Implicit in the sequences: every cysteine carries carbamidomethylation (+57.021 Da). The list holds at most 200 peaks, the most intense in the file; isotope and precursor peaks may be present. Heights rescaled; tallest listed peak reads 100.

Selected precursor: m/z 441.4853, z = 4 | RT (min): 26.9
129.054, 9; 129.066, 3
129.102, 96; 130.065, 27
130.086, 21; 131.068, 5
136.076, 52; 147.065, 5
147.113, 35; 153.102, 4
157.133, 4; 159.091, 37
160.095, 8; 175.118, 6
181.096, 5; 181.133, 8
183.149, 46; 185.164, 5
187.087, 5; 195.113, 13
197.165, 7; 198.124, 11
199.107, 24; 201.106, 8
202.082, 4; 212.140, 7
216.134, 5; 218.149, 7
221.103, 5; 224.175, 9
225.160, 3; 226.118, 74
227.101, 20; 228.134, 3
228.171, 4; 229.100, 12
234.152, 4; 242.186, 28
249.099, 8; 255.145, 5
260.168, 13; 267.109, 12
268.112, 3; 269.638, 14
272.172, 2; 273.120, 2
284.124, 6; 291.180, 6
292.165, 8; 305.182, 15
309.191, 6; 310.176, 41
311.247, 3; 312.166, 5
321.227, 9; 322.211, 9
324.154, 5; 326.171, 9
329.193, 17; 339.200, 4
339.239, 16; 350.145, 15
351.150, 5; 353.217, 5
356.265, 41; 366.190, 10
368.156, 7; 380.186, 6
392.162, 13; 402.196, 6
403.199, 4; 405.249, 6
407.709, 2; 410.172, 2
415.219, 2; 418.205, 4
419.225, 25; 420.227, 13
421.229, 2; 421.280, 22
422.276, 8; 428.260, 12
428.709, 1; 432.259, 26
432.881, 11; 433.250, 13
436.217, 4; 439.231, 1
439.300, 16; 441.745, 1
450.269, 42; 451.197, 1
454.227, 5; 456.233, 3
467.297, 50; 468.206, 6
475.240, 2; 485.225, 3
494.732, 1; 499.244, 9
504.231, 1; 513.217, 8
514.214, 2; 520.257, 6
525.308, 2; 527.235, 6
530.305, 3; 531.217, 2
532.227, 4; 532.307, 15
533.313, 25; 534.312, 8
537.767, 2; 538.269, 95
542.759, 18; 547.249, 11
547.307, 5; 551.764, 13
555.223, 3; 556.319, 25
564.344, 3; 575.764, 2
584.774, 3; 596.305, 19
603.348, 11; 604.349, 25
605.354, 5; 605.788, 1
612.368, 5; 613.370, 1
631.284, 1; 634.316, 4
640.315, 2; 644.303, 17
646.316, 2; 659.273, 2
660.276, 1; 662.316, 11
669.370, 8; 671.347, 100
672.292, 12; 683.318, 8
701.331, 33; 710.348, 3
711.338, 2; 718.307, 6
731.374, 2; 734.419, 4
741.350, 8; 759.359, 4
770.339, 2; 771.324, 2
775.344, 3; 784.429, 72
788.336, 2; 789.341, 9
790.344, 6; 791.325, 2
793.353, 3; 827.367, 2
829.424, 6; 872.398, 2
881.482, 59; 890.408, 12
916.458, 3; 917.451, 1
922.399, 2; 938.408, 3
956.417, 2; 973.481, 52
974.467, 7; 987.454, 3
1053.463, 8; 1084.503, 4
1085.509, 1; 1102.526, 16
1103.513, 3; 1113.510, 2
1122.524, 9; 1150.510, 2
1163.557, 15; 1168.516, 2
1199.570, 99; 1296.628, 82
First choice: KLPQPPEGSKYPMYK (prob. 0.99)
Molecular formula: C82H127N19O22S
Calculated mass: 1761.9124 Da
Error: -0.2 ppm
Intensity explained: 43%
Bond coverage: 12 of 14
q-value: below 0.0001
Source protein: UBC core domain-containing protein (SMACR_03355, A0A8S8ZEU0)
Taxon: Sordaria macrospora
Order not fixed by the main ion series: K1-L2, P12-M13
Fragment matches:
y1-H2O: 129.102
y1-NH3: 130.086
imm. Y: 136.076
y1: 147.113
b2-H2O: 224.175
b2-NH3: 225.160
b4(2+): 234.152
b2: 242.186
y4(2+): 269.638
int. PEG: 284.124
y2-H2O: 292.165
y2: 310.176
a3: 311.247
b3-H2O: 321.227
b3-NH3: 322.211
int. PPE: 324.154
int. LPQ: 339.200
b3: 339.239
int. YPM: 392.162
int. EGSK: 402.196
y6(2+): 415.219
int. PQPP: 420.227
int. PQPP isotope: 421.229
y11(3+): 432.881
int. GSKY: 436.217
a4: 439.300
b4-NH3: 450.269
b4: 467.297
int. PPEGS: 468.206
y4-H2O: 520.257
y4: 538.269
y9-H2O(2+): 542.759
y9(2+): 551.764
int. YPMY: 555.223
b5: 564.344
int. PPEGSK: 596.305
int. PEGSKY: 662.316
y5: 701.331
y6: 829.424
y7: 916.458
y8: 973.481
y9-H2O: 1084.503
y9-H2O isotope: 1085.509
y9: 1102.526
y10: 1199.570
y11: 1296.628
Probably co-isolated: EHTYWALNSAK, charge 3, m/z 440.55; its peaks: y2 218.149, b2 267.109, y3 305.182, b3 368.156, y4 419.225, b4 531.217, y5 532.307, y6 603.348, b6 788.336

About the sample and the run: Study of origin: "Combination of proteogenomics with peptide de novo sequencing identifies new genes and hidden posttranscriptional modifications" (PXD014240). Organism: Sordaria macrospora. Conditions of this sample: strain: R19027 (wild type); genotype: wild type; genome: PRJNA391581; material: mycelium; time: 7 days; medium: BMM liquid medium; method: trypsin digestion, pH 8. Digestion enzyme: trypsin.